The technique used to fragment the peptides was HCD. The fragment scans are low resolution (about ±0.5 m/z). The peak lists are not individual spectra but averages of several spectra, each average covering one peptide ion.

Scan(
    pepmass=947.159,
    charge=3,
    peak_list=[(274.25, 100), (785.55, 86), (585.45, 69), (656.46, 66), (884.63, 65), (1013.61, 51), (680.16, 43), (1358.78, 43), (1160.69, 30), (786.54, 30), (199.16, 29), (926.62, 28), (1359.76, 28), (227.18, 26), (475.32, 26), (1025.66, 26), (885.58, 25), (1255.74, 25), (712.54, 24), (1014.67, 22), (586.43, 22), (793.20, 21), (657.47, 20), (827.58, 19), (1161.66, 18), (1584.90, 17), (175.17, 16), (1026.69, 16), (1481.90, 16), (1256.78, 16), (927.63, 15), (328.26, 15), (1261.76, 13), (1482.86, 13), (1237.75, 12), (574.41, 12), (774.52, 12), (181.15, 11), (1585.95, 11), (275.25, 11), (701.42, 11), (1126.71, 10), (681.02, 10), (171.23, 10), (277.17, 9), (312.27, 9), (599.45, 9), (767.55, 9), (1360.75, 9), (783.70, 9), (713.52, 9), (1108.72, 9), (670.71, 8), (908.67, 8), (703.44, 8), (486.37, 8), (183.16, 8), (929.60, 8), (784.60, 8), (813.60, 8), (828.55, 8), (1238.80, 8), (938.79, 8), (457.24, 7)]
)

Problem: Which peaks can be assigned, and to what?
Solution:
* 274.25 = y2+
* 785.55 = y7+
* 585.45 = y5+
* 656.46 = y6+
* 884.63 = y8+
* 1013.61 = y9+
* 680.16 = y12++
* 1358.78 = y12+
* 1160.69 = y10+
* 786.54 = y7+ 13C
* 926.62 = b8+
* 1359.76 = y12+ 13C
* 227.18 = b2-NH3+
* 1025.66 = b9+
* 885.58 = y8+ 13C
* 1255.74 = b11+
* 712.54 = b6+
* 1014.67 = y9+ 13C
* 586.43 = y5+ 13C
* 793.20 = y14++
* 657.47 = y6+ 13C
* 827.58 = b7+
* 1161.66 = y10+ 13C
* 1584.90 = y14+
* 175.17 = y1+
* 1026.69 = b9+ 13C
* 1481.90 = b13+
* 1256.78 = b11+ 13C
* 927.63 = b8+ 13C
* 1261.76 = y11+
* 1482.86 = b13+ 13C
* 1237.75 = b11-H2O+
* 1585.95 = y14+ 13C
* 1126.71 = b10+
* 599.45 = b5+
* 767.55 = y7-H2O+
* 713.52 = b6+ 13C
* 1108.72 = b10-H2O+
* 486.37 = b4+
* 828.55 = b7+ 13C

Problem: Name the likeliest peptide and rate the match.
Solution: DKLELLDVVTEPEPTFEVEAPVDVR
Conf.: 0.99
Competing matches: none found

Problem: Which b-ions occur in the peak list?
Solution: b4, b5, b6, b7, b8, b9, b10, b11 and b13.

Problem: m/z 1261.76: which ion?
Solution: m/z 1261.76 = y11+; the last 11 residues (TFEVEAPVDVR), charge 1+.

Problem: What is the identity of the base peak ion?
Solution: Identity of m/z 274.25: y2+ - the last 2 residues (VR), charge 1+.

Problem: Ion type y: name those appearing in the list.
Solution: y1, y2, y5, y6, y7, y8, y9, y10, y11, y12 and y14.